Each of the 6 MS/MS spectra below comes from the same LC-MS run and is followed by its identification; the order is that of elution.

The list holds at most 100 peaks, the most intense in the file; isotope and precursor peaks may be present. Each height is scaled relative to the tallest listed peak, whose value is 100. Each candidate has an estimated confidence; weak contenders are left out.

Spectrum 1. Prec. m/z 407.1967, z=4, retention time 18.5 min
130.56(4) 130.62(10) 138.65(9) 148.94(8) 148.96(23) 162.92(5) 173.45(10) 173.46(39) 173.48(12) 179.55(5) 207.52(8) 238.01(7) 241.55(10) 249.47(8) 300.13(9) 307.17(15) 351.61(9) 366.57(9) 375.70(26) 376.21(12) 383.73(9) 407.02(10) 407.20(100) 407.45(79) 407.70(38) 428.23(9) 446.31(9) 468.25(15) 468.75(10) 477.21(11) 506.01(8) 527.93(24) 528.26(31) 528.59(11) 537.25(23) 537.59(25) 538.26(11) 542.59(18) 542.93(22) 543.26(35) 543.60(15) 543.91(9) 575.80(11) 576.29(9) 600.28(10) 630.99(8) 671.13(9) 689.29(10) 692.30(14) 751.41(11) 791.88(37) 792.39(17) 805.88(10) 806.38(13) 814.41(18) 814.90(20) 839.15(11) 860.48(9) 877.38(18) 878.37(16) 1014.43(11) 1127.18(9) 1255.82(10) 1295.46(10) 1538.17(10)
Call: AMQESQQGHKGEAPK (confidence 90%)
Interpreted peaks: 307.17 = z6++ | 375.70 = z7++ | 376.21 = z7++ M+1 | 407.20 = precursor++++ | 407.45 = precursor++++ M+1 | 407.70 = precursor++++ M+2 | 428.23 = z4 | 468.25 = z9++ | 468.75 = z9++ M+1 | 477.21 = c4 | 575.80 = z11++ | 576.29 = z11++ M+1 | 600.28 = c11++ | 692.30 = c6 | 751.41 = z7+H | 877.38 = c8 | 1014.43 = c9

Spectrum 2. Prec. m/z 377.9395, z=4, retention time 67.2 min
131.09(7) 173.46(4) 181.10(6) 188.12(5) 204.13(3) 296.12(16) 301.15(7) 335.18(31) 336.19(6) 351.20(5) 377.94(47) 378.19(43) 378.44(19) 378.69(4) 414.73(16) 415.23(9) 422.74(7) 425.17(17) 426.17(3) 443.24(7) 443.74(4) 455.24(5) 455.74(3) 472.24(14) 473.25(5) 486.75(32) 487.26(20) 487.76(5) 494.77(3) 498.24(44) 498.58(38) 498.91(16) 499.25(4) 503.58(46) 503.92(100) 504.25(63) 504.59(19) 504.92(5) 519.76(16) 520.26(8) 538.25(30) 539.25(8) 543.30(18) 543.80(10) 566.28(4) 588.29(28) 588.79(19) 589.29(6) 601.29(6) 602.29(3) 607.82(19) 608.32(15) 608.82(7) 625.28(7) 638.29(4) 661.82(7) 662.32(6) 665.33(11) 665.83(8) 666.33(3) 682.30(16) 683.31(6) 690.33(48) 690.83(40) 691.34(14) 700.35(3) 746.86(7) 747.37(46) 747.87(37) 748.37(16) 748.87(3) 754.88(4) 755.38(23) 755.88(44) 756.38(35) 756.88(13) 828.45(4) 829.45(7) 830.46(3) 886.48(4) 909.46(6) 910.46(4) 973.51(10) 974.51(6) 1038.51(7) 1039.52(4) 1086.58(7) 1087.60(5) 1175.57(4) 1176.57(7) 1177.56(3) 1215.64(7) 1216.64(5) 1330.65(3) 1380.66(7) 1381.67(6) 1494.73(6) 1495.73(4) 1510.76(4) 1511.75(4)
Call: YDEISGKVEHFGK (confidence 99%)
Interpreted peaks: 131.09 = z1 | 181.10 = c1 | 188.12 = z2 | 204.13 = y2 | 296.12 = c2 | 301.15 = z5++ | 335.18 = z3 | 336.19 = z3 M+1 | 351.20 = y3 | 377.94 = precursor++++ | 378.19 = precursor++++ M+1 | 378.44 = precursor++++ M+2 | 378.69 = precursor++++ M+3 | 414.73 = z7++ | 415.23 = z7++ M+1 | 425.17 = c3 | 426.17 = c3 M+1 | 443.24 = z8++ | 443.74 = z8++ M+1 | 455.24 = c8++ | 455.74 = c8++ M+1 | 472.24 = z4 | 473.25 = z4+H | 503.58 = precursor+++ | 519.76 = c9++ | 520.26 = c9++ M+1 | 538.25 = c4 | 539.25 = c4 M+1 | 543.30 = z10++ | 543.80 = z10++ M+1 | 588.29 = c10++ | 588.79 = c10++ M+1 | 589.29 = c10++ M+2 | 601.29 = z5 | 602.29 = z5+H | 607.82 = z11++ | 608.32 = z11++ M+1 | 608.82 = z11++ M+2 | 625.28 = c5 | 661.82 = c11++ | 662.32 = c11++ M+1 | 665.33 = z12++ | 665.83 = z12++ M+1 | 666.33 = z12++ M+2 | 682.30 = c6 | 683.31 = c6 M+1 | 690.33 = c12++ | 690.83 = c12++ M+1 | 691.34 = c12++ M+2 | 700.35 = z6 | 828.45 = z7 | 829.45 = z7+H | 830.46 = z7+H M+1 | 886.48 = z8+H | 909.46 = c8 | 910.46 = c8 M+1 | 973.51 = z9+H | 974.51 = z9+H M+1 | 1038.51 = c9 | 1039.52 = c9 M+1 | 1175.57 = c10

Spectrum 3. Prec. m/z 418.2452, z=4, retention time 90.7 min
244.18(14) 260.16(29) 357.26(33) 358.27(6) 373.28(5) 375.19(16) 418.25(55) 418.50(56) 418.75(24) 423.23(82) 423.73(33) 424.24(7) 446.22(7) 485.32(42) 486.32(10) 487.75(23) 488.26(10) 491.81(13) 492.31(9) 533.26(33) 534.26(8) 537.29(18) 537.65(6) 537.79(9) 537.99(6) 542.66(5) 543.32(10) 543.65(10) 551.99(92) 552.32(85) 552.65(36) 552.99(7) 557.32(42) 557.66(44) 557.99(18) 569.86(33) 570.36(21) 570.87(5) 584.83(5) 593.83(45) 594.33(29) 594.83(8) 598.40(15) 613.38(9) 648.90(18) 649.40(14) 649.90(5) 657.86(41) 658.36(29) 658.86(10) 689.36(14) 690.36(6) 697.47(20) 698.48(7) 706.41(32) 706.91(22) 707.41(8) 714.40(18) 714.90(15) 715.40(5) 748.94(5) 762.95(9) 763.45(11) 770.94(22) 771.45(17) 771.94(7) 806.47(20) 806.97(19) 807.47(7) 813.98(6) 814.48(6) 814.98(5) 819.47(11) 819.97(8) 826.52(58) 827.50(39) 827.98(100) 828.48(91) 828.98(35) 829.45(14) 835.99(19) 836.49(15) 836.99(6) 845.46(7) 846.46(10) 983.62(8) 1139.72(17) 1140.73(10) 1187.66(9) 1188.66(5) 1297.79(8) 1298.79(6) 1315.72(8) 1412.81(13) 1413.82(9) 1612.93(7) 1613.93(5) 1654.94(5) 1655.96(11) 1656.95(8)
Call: ELDASRREVIQILK (confidence 99%)
Interpreted peaks: 244.18 = z2 | 260.16 = c2 | 357.26 = z3 | 358.27 = z3 M+1 | 373.28 = y3 | 375.19 = c3 | 418.25 = precursor++++ | 418.50 = precursor++++ M+1 | 418.75 = precursor++++ M+2 | 423.23 = c7++ | 423.73 = c7++ M+1 | 424.24 = c7++ M+2 | 446.22 = c4 | 485.32 = z4 | 486.32 = z4 M+1 | 487.75 = c8++ | 488.26 = c8++ M+1 | 491.81 = z8++ | 492.31 = z8++ M+1 | 533.26 = c5 | 534.26 = c5 M+1 | 537.29 = c9++ | 537.79 = c9++ M+1 | 557.32 = precursor+++ | 557.66 = precursor+++ M+1 | 557.99 = precursor+++ M+2 | 569.86 = z9++ | 570.36 = z9++ M+1 | 570.87 = z9++ M+2 | 593.83 = c10++ | 594.33 = c10++ M+1 | 594.83 = c10++ M+2 | 598.40 = z5 | 613.38 = z10++ | 648.90 = z11++ | 649.40 = z11++ M+1 | 649.90 = z11++ M+2 | 657.86 = c11++ | 658.36 = c11++ M+1 | 658.86 = c11++ M+2 | 689.36 = c6 | 690.36 = c6 M+1 | 697.47 = z6 | 698.48 = z6+H | 706.41 = z12++ | 706.91 = z12++ M+1 | 707.41 = z12++ M+2 | 714.40 = c12++ | 714.90 = c12++ M+1 | 762.95 = z13++ | 763.45 = z13++ M+1 | 770.94 = c13++ | 771.45 = c13++ M+1 | 771.94 = c13++ M+2 | 845.46 = c7 | 983.62 = z8+H | 1139.72 = z9+H | 1140.73 = z9+H M+1 | 1297.79 = z11+H | 1298.79 = z11+H M+1 | 1412.81 = z12+H | 1413.82 = z12+H M+1

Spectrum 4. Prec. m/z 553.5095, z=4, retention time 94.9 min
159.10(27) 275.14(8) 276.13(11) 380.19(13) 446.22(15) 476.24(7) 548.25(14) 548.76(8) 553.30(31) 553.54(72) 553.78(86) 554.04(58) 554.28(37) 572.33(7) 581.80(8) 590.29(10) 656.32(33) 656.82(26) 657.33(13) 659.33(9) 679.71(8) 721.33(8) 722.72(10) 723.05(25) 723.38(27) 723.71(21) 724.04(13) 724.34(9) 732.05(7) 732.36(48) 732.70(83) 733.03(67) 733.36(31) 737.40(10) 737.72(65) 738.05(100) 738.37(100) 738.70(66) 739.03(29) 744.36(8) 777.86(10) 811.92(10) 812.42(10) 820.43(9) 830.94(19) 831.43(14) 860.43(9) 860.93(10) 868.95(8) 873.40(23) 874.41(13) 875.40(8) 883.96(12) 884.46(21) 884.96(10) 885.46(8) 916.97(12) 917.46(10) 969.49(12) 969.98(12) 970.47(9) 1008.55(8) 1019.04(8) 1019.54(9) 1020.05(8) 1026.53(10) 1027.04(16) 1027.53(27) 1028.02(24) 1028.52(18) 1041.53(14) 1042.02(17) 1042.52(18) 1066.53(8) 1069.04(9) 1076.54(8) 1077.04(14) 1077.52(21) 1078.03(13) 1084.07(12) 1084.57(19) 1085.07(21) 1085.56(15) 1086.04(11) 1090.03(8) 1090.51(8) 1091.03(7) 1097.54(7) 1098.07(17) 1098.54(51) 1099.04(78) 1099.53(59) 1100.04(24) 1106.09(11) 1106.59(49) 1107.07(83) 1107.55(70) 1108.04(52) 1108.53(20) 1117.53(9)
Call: EQRPMEELSEEDRFM(ox)LR (confidence 99%)
Interpreted peaks: 159.10 = z1 | 275.14 = c2 | 548.25 = z8++ | 659.33 = c5 | 1117.53 = c9

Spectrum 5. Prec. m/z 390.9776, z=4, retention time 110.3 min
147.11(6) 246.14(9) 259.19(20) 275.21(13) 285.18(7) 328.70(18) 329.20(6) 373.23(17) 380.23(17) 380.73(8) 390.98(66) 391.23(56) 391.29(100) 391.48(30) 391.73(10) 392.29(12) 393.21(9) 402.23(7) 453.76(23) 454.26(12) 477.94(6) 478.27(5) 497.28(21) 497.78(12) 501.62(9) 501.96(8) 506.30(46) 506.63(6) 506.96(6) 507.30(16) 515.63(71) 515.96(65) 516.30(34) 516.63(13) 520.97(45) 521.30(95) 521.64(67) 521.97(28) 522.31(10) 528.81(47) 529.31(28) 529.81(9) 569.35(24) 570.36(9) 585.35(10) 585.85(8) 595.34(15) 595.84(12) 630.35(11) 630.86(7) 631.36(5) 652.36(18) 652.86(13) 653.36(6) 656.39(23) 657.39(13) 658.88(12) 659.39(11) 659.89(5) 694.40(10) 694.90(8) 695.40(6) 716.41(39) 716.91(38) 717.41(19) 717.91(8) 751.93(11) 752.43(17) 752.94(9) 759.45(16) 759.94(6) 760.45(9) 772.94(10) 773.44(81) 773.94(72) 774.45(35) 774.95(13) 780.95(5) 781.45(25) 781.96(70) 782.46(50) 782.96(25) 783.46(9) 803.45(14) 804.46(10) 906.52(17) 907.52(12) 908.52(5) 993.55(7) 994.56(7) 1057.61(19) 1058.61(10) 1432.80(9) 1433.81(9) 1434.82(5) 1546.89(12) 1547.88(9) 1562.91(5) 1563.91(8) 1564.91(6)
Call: LDFLRPFSVPNKK (confidence 99%)
Interpreted peaks: 147.11 = y1 | 246.14 = c2 | 259.19 = z2 | 275.21 = y2 | 285.18 = z5++ | 328.70 = z6++ | 329.20 = z6++ M+1 | 373.23 = z3 | 380.23 = c6++ | 380.73 = c6++ M+1 | 390.98 = precursor++++ | 391.23 = precursor++++ M+1 | 391.48 = precursor++++ M+2 | 391.73 = precursor++++ M+3 | 393.21 = c3 | 402.23 = z7++ | 453.76 = c7++ | 454.26 = c7++ M+1 | 497.28 = c8++ | 497.78 = c8++ M+1 | 520.97 = precursor+++ | 528.81 = z9++ | 529.31 = z9++ M+1 | 529.81 = z9++ M+2 | 569.35 = z5 | 570.36 = z5 M+1 | 585.35 = z10++ | 585.85 = z10++ M+1 | 595.34 = c10++ | 595.84 = c10++ M+1 | 652.36 = c11++ | 652.86 = c11++ M+1 | 653.36 = c11++ M+2 | 656.39 = z6 | 657.39 = z6+H | 658.88 = z11++ | 659.39 = z11++ M+1 | 659.89 = z11++ M+2 | 716.41 = c12++ | 716.91 = c12++ M+1 | 717.41 = c12++ M+2 | 717.91 = c12++ M+3 | 780.95 = precursor++ | 803.45 = z7 | 804.46 = z7+H | 906.52 = c7 | 907.52 = c7 M+1 | 908.52 = c7 M+2 | 993.55 = c8 | 994.56 = c8 M+1 | 1057.61 = z9+H | 1058.61 = z9+H M+1 | 1432.80 = z12+H | 1433.81 = z12+H M+1 | 1434.82 = z12+H M+2

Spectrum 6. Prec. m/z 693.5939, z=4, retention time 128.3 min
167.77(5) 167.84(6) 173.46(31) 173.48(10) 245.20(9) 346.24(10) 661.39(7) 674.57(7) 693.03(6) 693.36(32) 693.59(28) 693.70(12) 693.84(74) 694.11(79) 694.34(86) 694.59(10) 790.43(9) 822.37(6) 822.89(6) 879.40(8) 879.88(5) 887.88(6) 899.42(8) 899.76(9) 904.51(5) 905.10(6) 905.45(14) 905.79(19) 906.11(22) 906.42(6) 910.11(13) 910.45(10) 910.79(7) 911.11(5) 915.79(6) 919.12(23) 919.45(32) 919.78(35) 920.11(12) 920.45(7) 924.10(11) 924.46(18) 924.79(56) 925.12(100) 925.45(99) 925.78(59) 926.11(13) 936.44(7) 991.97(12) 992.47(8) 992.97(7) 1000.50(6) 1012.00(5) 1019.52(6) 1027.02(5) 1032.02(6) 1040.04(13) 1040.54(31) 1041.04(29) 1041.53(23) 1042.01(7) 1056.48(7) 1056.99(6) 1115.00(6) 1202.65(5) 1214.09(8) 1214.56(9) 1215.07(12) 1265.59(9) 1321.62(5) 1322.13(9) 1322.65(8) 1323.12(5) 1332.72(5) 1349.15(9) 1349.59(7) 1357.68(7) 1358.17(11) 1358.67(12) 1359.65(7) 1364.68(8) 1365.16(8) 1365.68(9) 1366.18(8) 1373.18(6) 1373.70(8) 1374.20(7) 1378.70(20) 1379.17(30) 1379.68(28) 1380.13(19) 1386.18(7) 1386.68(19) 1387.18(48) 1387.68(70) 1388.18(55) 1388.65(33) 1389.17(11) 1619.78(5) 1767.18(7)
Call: KVTSLDELLEGESYVC(cam)ASNEPFRK (confidence 90%)
Interpreted peaks: 245.20 = c2 | 346.24 = c3 | 661.39 = c6 | 693.59 = precursor++++ | 693.84 = precursor++++ M+1 | 790.43 = c7 | 991.97 = z17++ | 992.47 = z17++ M+1 | 992.97 = z17++ M+2 | 1056.48 = z18++ | 1056.99 = z18++ M+1 | 1202.65 = c11 | 1214.09 = z21++ | 1321.62 = c23++ | 1322.13 = c23++ M+1 | 1322.65 = c23++ M+2 | 1386.18 = precursor++ | 1386.68 = precursor++ M+1 | 1387.18 = precursor++ M+2 | 1387.68 = precursor++ M+3

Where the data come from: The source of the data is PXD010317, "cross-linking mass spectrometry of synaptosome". The biological material was derived from Mus musculus. Recorded for this sample: run type: fraction series; strain: C57BL/6; material: hippocampus; extract: synaptosome fraction; treatment: DSSO cross-linking; fraction: SCX fraction 19. The digest was prepared with trypsin. Spectra were acquired by ETD fragmentation; the instrument was LTQ Orbitrap Elite.